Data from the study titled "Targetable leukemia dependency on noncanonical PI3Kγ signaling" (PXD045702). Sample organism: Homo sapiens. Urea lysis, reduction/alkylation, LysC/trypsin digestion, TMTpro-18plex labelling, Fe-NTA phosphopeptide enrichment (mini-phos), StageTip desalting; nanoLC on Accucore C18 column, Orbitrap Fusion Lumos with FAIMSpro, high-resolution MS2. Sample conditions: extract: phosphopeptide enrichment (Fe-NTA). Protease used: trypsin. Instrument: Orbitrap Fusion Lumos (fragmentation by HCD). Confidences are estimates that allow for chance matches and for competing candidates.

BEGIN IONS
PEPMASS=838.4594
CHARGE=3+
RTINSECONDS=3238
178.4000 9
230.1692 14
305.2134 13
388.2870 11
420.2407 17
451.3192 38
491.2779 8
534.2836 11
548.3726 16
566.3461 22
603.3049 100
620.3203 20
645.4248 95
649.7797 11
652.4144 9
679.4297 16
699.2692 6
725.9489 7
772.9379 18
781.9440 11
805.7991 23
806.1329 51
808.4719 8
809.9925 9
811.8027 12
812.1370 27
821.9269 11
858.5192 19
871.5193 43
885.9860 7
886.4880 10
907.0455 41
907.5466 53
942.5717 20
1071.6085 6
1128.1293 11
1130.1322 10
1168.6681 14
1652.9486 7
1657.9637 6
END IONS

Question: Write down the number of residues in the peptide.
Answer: A total of 14 residues.

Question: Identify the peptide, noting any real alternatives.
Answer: [TMTpro]-DNS[Phospho]PPPAFK[TMTpro]PEPPK[TMTpro]
Certainty: 0.99

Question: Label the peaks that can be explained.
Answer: 603.3049 -> b3-H3PO4, 645.4248 -> y3, 907.5466 -> y11^2 13C, 806.1329 -> precursor-H3PO4^3 13C, 871.5193 -> y5, 907.0455 -> y11^2, 451.3192 -> y1, 805.7991 -> precursor-H3PO4^3, 942.5717 -> internal PPPAFK[TMTpro], 858.5192 -> y10^2, 772.9379 -> b9-H3PO4^2, 420.2407 -> b1, 548.3726 -> y2, 305.2134 -> whole tag, 534.2836 -> b2, 821.9269 -> b9^2, 886.4880 -> b11-H3PO4^2 13C, 809.9925 -> y9^2, 652.4144 -> y6^2, 885.9860 -> b11-H3PO4^2, 725.9489 -> y7^2

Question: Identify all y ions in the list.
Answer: y1, y2, y3, y5, y6, y7, y9, y10 and y11.